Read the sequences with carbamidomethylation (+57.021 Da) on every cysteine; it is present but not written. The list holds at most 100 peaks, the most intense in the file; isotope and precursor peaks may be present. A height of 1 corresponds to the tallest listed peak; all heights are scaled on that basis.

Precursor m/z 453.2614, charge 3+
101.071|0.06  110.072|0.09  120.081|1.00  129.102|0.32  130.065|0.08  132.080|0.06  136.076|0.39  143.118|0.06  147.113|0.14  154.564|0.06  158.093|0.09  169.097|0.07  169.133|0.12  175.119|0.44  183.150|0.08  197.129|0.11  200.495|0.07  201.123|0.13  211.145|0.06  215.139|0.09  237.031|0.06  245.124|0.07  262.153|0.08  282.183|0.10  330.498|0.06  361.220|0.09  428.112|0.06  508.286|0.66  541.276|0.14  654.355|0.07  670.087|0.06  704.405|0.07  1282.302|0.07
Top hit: APLVCLPVFVSR, 99%
PTMs: only the fixed ones
Molecular formula: C63H104N16O15S
Calculated mass: 1356.7588 Da
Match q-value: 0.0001
Protein: Ester hydrolase C11orf54 (C11orf54, Q9H0W9)
Location: 245-256
Species: Homo sapiens
Precursor neutral mass: 1356.762 Da
Matched peaks:
- F immonium, 120.081
- y(4), 508.286
- y(1), 175.119
- b(5), 541.276
- internal-PV-CO, 169.133
- internal-PV, 197.129
- b(3), 282.183
- y(3), 361.220
- y(1)-NH3, 158.093
- y(2), 262.153
- internal-PL-CO, 183.150
- y(6), 704.405
- b(6), 654.355
- b(2), 169.097
- y(2)-NH3, 245.124
- internal-PL, 211.145

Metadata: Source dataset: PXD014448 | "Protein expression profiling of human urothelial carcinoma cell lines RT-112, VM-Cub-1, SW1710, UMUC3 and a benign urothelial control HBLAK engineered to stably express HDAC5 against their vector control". In terms of species, the sample is from Homo sapiens. Recorded for this sample: strain: UM-UC-3; material: cultured cells; genotype: empty vector control; health: urothelial carcinoma; medium: DMEM GlutaMAX with 10% fetal calf serum. Proteolysis: trypsin. Recorded with HCD fragmentation (instrument: Q Exactive).